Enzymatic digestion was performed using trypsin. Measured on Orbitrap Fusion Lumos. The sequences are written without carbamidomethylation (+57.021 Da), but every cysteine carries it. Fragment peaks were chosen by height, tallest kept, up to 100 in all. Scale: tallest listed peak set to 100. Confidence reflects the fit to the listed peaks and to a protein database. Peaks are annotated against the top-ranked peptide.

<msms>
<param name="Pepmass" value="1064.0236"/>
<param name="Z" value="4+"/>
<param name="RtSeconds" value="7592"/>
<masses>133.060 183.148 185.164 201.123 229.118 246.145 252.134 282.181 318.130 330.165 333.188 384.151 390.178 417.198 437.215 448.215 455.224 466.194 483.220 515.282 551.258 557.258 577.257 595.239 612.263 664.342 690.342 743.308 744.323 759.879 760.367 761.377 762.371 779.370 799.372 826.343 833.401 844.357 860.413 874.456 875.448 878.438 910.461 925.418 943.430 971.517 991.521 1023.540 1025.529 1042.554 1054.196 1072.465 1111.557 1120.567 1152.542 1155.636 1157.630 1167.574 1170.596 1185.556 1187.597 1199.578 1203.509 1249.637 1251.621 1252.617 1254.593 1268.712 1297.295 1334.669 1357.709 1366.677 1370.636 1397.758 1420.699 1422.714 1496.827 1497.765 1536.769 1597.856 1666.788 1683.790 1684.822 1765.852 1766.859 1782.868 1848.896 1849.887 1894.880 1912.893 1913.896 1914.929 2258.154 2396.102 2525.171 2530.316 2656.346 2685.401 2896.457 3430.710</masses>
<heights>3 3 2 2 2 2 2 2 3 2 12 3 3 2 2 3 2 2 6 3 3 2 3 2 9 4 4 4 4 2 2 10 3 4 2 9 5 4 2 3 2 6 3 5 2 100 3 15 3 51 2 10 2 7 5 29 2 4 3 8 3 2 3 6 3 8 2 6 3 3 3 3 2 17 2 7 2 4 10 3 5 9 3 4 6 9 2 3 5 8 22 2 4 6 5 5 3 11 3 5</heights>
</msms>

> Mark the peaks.
201.123: internal-VT, 229.118: internal-VE, 282.181: internal-IAP, 318.130: b3, 330.165: internal-TVE, 333.188: y3, 384.151: internal-PGDN, 417.198: b4, 448.215: y4, 483.220: internal-PGDNV, 557.258: b6-H2O, 577.257: y5, 612.263: internal-PGDNVE, 690.342: y6, 759.879: b15-H2O^2, 761.377: y7, 833.401: b16-H2O^2, 874.456: y8, 910.461: b9, 971.517: y9, 1023.540: b10, 1025.529: y10-NH3, 1042.554: y10, 1155.636: y11, 1170.596: y22^2, 1249.637: b12, 1268.712: y12, 1397.758: y13, 1496.827: y14, 1536.769: b15, 1597.856: y15, 1683.790: b16, 1782.868: b17, 1849.887: b18-CH4SO, 1913.896: b18, 2396.102: b23, 2525.171: b24

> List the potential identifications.
TTDVTGVVHLPEGTEM[Oxidation]VMPGDNVEMTVELIAPIAIEDGTR [90%]; TTDVTGVVHLPEGTEMVM[Oxidation]PGDNVEMTVELIAPIAIEDGTR [10%]

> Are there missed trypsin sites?
Zero.

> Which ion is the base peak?
m/z 971.517 = y9; the last 9 residues (PIAIEDGTR), charge 1+.